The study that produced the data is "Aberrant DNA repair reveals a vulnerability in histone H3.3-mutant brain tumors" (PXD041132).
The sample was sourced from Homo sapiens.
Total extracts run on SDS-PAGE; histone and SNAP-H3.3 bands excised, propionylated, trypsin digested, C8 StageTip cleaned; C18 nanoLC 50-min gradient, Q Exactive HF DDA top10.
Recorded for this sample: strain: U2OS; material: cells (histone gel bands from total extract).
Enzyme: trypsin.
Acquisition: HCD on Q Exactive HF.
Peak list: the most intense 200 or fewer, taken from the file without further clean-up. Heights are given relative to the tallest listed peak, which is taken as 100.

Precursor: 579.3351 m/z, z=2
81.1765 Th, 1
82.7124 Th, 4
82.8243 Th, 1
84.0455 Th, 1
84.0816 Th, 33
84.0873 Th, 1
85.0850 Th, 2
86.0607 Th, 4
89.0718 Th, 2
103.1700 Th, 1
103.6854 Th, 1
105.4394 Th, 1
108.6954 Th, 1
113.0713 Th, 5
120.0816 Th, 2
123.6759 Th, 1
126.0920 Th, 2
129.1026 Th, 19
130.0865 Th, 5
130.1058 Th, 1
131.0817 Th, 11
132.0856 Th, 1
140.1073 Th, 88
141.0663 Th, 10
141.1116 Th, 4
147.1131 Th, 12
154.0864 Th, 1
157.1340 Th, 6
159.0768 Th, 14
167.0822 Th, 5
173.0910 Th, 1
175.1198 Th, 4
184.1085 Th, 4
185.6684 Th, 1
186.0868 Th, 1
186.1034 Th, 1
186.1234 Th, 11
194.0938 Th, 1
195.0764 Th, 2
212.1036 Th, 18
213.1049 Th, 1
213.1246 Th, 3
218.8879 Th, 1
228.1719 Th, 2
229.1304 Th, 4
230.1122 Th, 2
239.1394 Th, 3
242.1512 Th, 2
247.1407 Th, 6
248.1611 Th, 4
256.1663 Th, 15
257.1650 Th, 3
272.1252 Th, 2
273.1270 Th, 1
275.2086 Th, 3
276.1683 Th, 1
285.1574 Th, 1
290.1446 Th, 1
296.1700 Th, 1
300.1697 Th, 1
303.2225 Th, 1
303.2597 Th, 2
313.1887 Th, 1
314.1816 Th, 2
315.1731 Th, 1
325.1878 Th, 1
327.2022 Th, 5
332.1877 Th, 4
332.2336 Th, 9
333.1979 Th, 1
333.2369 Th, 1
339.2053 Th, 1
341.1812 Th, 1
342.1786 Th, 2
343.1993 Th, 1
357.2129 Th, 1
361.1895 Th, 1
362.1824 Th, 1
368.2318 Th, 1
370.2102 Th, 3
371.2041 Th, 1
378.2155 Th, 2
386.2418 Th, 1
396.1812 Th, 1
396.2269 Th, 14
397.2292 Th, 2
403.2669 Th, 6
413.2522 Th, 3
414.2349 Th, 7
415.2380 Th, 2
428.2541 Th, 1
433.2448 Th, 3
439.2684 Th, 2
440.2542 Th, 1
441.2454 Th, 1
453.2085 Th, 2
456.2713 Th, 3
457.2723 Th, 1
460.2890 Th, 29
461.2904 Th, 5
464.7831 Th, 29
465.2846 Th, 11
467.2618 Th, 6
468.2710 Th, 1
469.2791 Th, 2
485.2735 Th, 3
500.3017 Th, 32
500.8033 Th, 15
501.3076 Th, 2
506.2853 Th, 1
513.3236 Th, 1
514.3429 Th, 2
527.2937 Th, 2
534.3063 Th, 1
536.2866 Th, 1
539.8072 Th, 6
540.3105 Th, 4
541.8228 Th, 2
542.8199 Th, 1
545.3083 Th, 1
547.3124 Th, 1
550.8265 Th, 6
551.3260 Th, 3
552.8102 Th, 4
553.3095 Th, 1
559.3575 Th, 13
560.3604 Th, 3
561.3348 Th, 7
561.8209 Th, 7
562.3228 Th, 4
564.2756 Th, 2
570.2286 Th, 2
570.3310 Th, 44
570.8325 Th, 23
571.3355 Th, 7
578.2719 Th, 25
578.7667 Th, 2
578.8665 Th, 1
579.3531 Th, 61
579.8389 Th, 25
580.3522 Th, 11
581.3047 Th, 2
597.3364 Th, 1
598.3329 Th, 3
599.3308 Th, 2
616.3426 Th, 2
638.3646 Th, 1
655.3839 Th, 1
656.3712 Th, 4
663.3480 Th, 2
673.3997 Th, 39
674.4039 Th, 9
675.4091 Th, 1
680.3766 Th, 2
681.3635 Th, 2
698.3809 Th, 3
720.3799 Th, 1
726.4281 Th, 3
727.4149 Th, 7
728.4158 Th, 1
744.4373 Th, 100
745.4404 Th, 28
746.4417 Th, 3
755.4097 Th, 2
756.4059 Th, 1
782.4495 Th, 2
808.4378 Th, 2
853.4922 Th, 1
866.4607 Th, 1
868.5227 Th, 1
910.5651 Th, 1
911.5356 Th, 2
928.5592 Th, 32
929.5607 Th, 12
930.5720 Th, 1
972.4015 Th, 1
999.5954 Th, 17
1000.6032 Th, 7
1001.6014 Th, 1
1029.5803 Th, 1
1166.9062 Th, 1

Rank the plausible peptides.
1. GTAK(prop)ANVGAGKK - probable

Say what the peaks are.
744.44 = y8, 570.33 = prec-H2O++, 673.40 = y7, 84.08 = immonium K-NH3, 500.30 = y10++, 928.56 = y9, 464.78 = y9++, 460.29 = y5, 745.44 = y8 iso1, 570.83 = prec-H2O++ iso1, 129.10 = y1-H2O, 212.10 = b3-H2O, 999.60 = y10, 256.17 = int. AK(prop), 500.80 = y10++ iso1, 396.23 = b4-H2O, 159.08 = b2, 559.36 = y6, 147.11 = y1, 929.56 = y9 iso1, 186.12 = int. GK, 131.08 = a2, 465.28 = y9++ iso1, 141.07 = b2-H2O, 674.40 = y7 iso1, 332.23 = y3, 414.23 = b4, 1000.60 = y10 iso1, 727.41 = y8-NH3, 571.34 = prec-H2O++ iso2, 403.27 = y4, 550.83 = y11++, 467.26 = b5-H2O, 130.09 = y1-NH3, 461.29 = y5 iso1, 327.20 = int. AK(prop)A, 656.37 = y7-NH3, 275.21 = y2, 551.33 = y11++ iso1, 746.44 = y8 iso2, 370.21 = int. K(prop)AN, 485.27 = b5, 560.36 = y6 iso1, 456.27 = y9-NH3++, 698.38 = b7, 680.38 = b7-H2O, 541.82 = y11-H2O++, 581.30 = b6-H2O, 501.31 = y10++ iso2, 342.18 = int. ANVG, 314.18 = int. GAGK, 228.17 = int. AK(prop)-CO, 85.09 = immonium K-NH3 iso1, 808.44 = b9-H2O, 230.11 = b3, 397.23 = b4-H2O iso1, 681.36 = b7-NH3, 469.28 = int. K(prop)ANV, 415.24 = b4 iso1, 911.54 = y9-NH3, 755.41 = b8, 357.21 = int. TAK(prop), 930.57 = y9 iso2, 1001.60 = y10 iso2, 728.42 = y8-NH3 iso1, 130.11 = y1-H2O iso1, 339.21 = int. TAK(prop)-H2O, 285.16 = int. ANV, 333.24 = y3 iso1, 441.25 = int. AK(prop)AN, 186.09 = int. AN, 213.10 = b3-H2O iso1, 675.41 = y7 iso2, 506.29 = b11++, 132.09 = a2 iso1, 428.25 = int. TAK(prop)A, 341.18 = b7-NH3++, 173.09 = int. TA, 386.24 = y4-NH3